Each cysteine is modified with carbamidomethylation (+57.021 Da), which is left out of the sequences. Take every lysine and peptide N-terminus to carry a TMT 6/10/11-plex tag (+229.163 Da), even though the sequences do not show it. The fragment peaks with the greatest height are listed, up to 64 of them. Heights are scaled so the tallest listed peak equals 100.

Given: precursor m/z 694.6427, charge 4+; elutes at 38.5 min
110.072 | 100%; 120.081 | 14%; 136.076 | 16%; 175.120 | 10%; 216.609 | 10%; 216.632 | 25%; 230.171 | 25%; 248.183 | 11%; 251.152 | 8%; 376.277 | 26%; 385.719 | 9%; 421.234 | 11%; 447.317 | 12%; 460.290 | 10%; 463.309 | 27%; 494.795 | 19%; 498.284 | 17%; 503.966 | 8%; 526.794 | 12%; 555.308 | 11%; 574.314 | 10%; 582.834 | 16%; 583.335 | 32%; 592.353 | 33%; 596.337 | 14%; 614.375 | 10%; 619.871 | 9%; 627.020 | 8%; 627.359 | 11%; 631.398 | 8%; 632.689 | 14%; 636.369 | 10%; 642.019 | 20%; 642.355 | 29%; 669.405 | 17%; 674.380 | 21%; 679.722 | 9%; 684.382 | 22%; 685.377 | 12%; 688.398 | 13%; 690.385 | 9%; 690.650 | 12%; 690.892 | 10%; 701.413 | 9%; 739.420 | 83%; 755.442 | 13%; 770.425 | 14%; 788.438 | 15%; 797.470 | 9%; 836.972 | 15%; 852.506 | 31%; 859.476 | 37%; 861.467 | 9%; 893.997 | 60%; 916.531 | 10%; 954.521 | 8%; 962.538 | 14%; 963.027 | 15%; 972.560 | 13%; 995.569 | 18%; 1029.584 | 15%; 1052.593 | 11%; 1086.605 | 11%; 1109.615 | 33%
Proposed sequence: TANKDHLVTAYNHLFESK
Conf.: secure, 99%
Mods: only the fixed ones
Elemental formula: C117[13C]12H202N29[15N]3O35
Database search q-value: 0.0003
From protein: peptidylprolyl isomerase (Fkbp3, A0A8I6AGJ8)
Position in protein: 53-70
Precursor neutral mass: 2774.542 Da
Identified fragments:
110.072: imm H
120.081: imm F
136.076: imm Y
230.171: whole tag
251.152: int. HL
376.277: y1
463.309: y2
494.795: b5++
498.284: b3-H2O
503.966: b10+++
592.353: y3
596.337: b12+++
619.871: b7++
642.019: b13+++
642.355: b13+++ M+1
669.405: b8++
679.722: b14+++
690.385: precursor-NH3++++
739.420: y4
755.442: b10++
836.972: b11++
852.506: y5
893.997: b12++
962.538: b13++
Probably co-isolated: LEAASSALGGPTLTHAVTR (3+, m/z 694.39): y1 175.120, y5 583.335, b4 614.375, y6 684.382, b6 788.438, y7 797.470, b7 859.476, b8 972.560, y9 995.569, b9 1029.584, y10 1052.593, b10 1086.605, y11 1109.615

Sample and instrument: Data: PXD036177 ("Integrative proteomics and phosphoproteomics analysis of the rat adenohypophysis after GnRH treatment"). The sample comes from Rattus norvegicus. Sample details: material: adenohypophysis; multiplexed conditions: negative control and GnRH (gonadorelin) treated. The peptides result from digestion with trypsin. MS2 spectra: HCD, acquired on Q Exactive HF.